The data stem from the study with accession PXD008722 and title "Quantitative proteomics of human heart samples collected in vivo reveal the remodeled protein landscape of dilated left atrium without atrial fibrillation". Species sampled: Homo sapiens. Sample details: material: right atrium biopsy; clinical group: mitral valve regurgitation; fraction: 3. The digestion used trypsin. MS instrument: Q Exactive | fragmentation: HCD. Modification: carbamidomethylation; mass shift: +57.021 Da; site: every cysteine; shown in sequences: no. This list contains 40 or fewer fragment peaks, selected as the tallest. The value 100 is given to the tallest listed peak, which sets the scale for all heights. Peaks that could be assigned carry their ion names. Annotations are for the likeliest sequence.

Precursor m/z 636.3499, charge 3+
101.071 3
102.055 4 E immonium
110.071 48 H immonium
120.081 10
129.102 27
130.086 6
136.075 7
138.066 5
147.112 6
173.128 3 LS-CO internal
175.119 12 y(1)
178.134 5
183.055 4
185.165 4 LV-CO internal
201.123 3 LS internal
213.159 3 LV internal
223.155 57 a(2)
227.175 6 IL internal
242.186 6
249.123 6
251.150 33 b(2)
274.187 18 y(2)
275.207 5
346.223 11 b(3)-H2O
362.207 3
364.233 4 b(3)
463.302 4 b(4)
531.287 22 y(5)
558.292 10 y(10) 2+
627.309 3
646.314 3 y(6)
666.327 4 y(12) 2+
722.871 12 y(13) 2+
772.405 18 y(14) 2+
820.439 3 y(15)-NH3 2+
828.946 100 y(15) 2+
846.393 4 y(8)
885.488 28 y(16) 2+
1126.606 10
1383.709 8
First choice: HILVLSELRAEDAGEVR, 99%
Modified residues: none
Theoretical neutral mass: 1906.0272 Da
Mass error: +0.3 ppm
Share of listed intensity explained: 79%
Backbone bonds with an ion: 11 of 16
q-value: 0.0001
Order not shown by the fragments: S6-E7, L8-R9, A10-E11, A13-E15